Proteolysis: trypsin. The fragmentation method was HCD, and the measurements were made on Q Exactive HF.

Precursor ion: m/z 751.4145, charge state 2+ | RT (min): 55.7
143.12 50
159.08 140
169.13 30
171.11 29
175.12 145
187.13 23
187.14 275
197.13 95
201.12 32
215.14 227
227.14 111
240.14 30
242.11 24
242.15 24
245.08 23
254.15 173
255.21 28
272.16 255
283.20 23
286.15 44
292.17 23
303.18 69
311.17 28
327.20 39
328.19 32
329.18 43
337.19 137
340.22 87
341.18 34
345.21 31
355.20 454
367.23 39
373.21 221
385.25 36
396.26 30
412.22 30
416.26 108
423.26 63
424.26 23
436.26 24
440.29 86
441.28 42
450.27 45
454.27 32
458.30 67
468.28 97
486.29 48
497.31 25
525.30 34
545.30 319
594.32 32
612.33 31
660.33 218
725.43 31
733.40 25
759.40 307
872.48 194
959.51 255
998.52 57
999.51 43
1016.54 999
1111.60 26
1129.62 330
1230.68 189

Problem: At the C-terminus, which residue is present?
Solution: Arginine, i.e. R.

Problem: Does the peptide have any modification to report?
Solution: No, there is none to report.

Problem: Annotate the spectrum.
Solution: 175.12 -> y1 +R; 303.18 -> y2 +Q; 416.26 -> y3 +I; 545.30 -> y4 +E; 660.33 -> y5 +D; 759.40 -> y6 +V; 872.48 -> y7 +L; 959.51 -> y8 +S; 1016.54 -> y9 +G; 1129.62 -> y10 +L; 1230.68 -> y11 +T; 159.08 -> b2 +TG; 272.16 -> b3 +L; 373.21 -> b4 +T; 486.29 -> b5 +L; 286.15 -> y2-NH3; 998.52 -> y9-H2O; 999.51 -> y9-NH3; 254.15 -> b3-H2O; 355.20 -> b4-H2O; 468.28 -> b5-H2O; 525.30 -> b6-H2O; 612.33 -> b7-H2O; 725.43 -> b8-H2O; 345.21 -> a4; 458.30 -> a5; 143.12 -> internal GL-CO; 171.11 -> internal GL; 187.14 -> internal LT-CO; 197.13 -> internal LT-H2O; 201.12 -> internal SL; 215.14 -> internal LT; 242.15 -> internal IQ; 245.08 -> internal DE; 328.19 -> internal LVD; 385.25 -> internal GLTL

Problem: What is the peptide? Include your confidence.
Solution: TGLTLGSLVDEIQR - 0.99

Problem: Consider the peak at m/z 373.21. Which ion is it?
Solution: The signal at m/z 373.21 is annotated b4: the first 4 residues (TGLT), charge 1+.

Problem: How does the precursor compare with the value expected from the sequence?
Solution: theoretical_mz=751.4147; error=-0.2 ppm.